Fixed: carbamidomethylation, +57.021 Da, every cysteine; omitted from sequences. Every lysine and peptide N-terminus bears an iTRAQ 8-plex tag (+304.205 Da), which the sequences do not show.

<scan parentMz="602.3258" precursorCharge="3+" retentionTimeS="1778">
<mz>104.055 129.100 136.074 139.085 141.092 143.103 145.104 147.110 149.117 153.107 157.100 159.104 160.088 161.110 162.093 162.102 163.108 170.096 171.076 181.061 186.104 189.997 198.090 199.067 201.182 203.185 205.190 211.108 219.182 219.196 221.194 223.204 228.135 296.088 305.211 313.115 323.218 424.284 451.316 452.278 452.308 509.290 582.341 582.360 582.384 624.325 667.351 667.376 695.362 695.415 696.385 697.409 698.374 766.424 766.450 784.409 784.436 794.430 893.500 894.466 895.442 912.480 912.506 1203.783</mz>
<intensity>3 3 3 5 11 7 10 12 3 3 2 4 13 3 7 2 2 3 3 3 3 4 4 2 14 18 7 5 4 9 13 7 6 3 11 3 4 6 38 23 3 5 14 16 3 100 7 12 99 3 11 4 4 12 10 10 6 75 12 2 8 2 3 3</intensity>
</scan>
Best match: FGDAVVQSDMK, 0.99
Modifications: only the fixed ones
Precursor mass error: -5.2 ppm
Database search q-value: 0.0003
Residues the ladder does not order: G2-D3, S8-D9
Peak annotations:
451.32  y1
582.36  y2
784.41  y4
912.48  y5
452.28  b1
624.33  b3
695.36  b4
794.43  b5
893.50  b6
894.47  y5-18
895.44  y5-17
424.28  a1
228.14  int. VQ
305.21  tag ion

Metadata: The sample comes from Mus musculus. Experimental condition: material: cultured fibroblast cells; time: 24 h treatment; medium: DMEM with 10% fetal bovine serum; mixed in run: normal NIH-3T3 and Ras-transformed NIH-3T3 cells treated with vehicle (DMSO), geldanamycin, PU-H71 or pochoxime A. The sample was digested using trypsin. Instrument: TripleTOF 5600.